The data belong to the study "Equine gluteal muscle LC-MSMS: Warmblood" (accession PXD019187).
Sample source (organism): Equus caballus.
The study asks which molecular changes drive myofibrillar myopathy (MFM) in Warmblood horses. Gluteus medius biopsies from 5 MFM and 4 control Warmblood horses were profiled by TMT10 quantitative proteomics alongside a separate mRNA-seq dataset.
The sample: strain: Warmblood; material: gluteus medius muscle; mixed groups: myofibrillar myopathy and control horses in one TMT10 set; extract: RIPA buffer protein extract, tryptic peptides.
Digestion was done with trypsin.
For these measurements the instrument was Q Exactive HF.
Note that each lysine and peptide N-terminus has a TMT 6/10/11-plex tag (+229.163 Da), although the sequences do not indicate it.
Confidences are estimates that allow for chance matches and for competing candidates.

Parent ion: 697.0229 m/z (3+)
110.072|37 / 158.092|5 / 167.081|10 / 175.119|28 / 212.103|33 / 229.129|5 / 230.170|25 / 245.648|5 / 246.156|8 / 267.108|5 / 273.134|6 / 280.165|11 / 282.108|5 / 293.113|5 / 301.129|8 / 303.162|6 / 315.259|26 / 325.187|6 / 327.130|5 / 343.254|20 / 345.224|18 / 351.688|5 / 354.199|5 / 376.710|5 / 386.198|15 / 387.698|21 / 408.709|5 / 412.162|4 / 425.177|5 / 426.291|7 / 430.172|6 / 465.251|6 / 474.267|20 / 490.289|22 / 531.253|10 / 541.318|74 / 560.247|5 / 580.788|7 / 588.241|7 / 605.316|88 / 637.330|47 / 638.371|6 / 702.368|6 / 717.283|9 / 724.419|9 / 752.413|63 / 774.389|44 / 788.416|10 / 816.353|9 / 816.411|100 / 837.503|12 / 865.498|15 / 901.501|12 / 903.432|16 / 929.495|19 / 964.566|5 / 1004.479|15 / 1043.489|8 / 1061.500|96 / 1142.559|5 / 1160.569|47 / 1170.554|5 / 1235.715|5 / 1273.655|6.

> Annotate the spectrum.
175.119: y1 +R | 246.156: y2 +A | 345.224: y3 +V | 474.267: y4 +E | 637.330: y5 +Y | 774.389: y6 +H | 387.698: y6^2 | 903.432: y7 +E | 1004.479: y8 +T | 1061.500: y9 +G | 531.253: y9^2 | 1160.569: y10 +V | 580.788: y10^2 | 1273.655: y11 +I | 343.254: b1 +I | 490.289: b2 +M[+15.9949] | 605.316: b3 +D | 702.368: b4 +P | 816.411: b5 +N | 929.495: b6 +I | 158.092: y1-NH3 | 229.129: y2-NH3 | 1043.489: y9-H2O | 1142.559: y10-H2O | 426.291: b2-CH4SO | 541.318: b3-CH4SO | 638.371: b4-CH4SO | 752.413: b5-CH4SO | 865.498: b6-CH4SO | 964.566: b7-CH4SO | 315.259: a1 | 788.416: a5 | 901.501: a6 | 212.103: PN internal | 267.108: EH internal | 273.134: HY-CO internal | 293.113: YE internal | 301.129: HY internal | 325.187: PNI internal | 327.130: DPN internal | 412.162: EHY-H2O internal | 425.177: GTEH internal | 430.172: EHY internal | 110.072: H immonium | 230.170: intact tag

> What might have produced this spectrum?
#1 IM[+15.9949]DPNIVGTEHYEVAR: 0.99

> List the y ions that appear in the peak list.
y1, y2, y3, y4, y5, y6, y7, y8, y9, y10 and y11.

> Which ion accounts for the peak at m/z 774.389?
That peak, m/z 774.389, is y6: the last 6 residues (HYEVAR), charge 1+.

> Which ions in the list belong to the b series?
b1, b2, b3, b4, b5 and b6.